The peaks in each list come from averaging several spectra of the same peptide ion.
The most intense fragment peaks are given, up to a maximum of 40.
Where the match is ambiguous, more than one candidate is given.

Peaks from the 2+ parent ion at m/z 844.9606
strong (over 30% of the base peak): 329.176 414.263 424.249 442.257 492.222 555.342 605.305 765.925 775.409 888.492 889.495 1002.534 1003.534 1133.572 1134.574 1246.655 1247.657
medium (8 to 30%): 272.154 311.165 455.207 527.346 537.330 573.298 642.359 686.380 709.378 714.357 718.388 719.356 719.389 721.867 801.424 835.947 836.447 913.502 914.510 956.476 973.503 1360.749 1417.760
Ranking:
- SAIGILMN(deam)LGLIEESK, 70%
- SALGILMN(deam)LGLIEESK, 25%
Peak identities, taking the likeliest candidate: y4 (492.222), y5 (605.305), y6 (718.388), y7 (775.409), y8 (888.492), y9 (1003.534), y10 (1134.574), y11 (1247.657), y12 (1360.749), y13 (1417.760), y13^2 (709.378), y14^2 (765.925), b3 (272.154), b4 (329.176), b5 (442.257), b6 (555.342), b7 (686.380), b8 (801.424), b9 (914.510), b4-H2O (311.165), b5-H2O (424.249), b6-H2O (537.330), a5 (414.263), a6 (527.346), prec-H2O^2 (835.947), prec-NH3^2 (836.447)

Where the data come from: Organism: Zea mays. Fragmentation by CID.